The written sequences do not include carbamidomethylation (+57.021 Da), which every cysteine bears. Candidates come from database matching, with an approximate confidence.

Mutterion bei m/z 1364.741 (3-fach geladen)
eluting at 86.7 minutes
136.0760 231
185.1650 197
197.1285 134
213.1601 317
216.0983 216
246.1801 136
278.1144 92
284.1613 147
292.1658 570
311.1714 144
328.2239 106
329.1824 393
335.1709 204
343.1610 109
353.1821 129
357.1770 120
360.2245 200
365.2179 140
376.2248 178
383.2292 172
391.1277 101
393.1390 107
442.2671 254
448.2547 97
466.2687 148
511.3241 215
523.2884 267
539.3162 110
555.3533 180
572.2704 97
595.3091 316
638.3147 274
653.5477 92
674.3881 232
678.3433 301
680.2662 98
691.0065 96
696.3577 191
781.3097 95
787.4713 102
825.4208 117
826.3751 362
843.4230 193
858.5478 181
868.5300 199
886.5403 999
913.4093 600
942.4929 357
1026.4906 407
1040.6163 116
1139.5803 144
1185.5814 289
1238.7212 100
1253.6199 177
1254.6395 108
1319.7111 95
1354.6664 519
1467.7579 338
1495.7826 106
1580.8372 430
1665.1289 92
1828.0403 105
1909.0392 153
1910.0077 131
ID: IVYKPVSVPGPTLETFVGADINTILITNLLSGMDYNVK (almost certain)
Mods: none; Elemental formula: C188H303N43O56S; Matched intensity: 72%; Measured neutral mass: 4091.201 Da; Residues the ladder does not order: I1-V2, K4-S7, P9-G10, P11-T12, L13-V17, G18-I24, G32-M33, V37-K38
Ions assigned:
m/z 246.1801: y2 +VK
m/z 360.2245: y3 +N
m/z 523.2884: y4 +Y
m/z 638.3147: y5 +D
m/z 826.3751: y7 +GM
m/z 913.4093: y8 +S
m/z 1026.4906: y9 +L
m/z 1139.5803: y10 +L
m/z 1253.6199: y11 +N
m/z 1354.6664: y12 +T
m/z 1467.7579: y13 +I
m/z 1580.8372: y14 +L
m/z 213.1601: b2 +IV
m/z 376.2248: b3 +Y
m/z 787.4713: b7
m/z 886.5403: b8 +V
m/z 1040.6163: b10 +PG
m/z 1238.7212: b12 +PT
m/z 1828.0403: b17
m/z 868.5300: b8-H2O
m/z 185.1650: a2
m/z 858.5478: a8
m/z 197.1285: internal-PV
m/z 216.0983: internal-NT
m/z 278.1144: internal-YN
m/z 284.1613: internal-PVS
m/z 292.1658: internal-YK
m/z 311.1714: internal-INT-H2O
m/z 328.2239: internal-TIL
m/z 329.1824: internal-INT
m/z 343.1610: internal-DIN
m/z 353.1821: internal-PGPT
m/z 357.1770: internal-GADI
m/z 383.2292: internal-PVSV
m/z 391.1277: internal-SGMD
m/z 393.1390: internal-DYN
m/z 442.2671: internal-INTI
m/z 466.2687: internal-PGPTL
m/z 595.3091: internal-PGPTLE
m/z 136.0760: imm. Y

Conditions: The sample derives from Homo sapiens. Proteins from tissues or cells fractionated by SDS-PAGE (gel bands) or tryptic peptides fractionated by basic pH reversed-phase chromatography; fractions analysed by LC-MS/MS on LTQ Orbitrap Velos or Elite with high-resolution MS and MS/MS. Peptides were produced with trypsin as the protease. Precursor fragmentation: HCD.